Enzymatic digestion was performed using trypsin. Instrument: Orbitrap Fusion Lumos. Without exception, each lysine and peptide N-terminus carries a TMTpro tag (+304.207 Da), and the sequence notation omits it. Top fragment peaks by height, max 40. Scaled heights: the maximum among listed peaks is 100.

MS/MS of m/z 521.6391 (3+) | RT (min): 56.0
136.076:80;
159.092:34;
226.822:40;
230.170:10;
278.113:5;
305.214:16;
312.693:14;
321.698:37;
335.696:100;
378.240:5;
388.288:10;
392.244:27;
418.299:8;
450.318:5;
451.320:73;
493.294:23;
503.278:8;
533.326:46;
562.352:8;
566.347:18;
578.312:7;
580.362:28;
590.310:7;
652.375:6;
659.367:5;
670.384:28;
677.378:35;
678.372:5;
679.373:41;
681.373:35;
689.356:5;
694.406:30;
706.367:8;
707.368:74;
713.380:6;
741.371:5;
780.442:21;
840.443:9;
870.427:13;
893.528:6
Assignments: 451.320 -> y1 +K | 566.347 -> y2 +D | 681.373 -> y3 +D | 780.442 -> y4 +V | 893.528 -> y5 +L | 418.299 -> b1 +L | 533.326 -> b2 +N[Deamidated] | 670.384 -> b3 +H | 335.696 -> b3²⁺ | 652.375 -> b3-H2O | 305.214 -> tag ion
Proposed sequence: LN[Deamidated]HLVDDK
Reliability: very high
Elemental formula: C57[13C]14H117N13[15N]4O21; Precursor mass error: -0.4 ppm; Share of listed intensity explained: 38%; Backbone bonds with an ion: 7 of 7; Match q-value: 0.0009; Neutral mass: 1561.895 Da; Order not shown by the fragments: none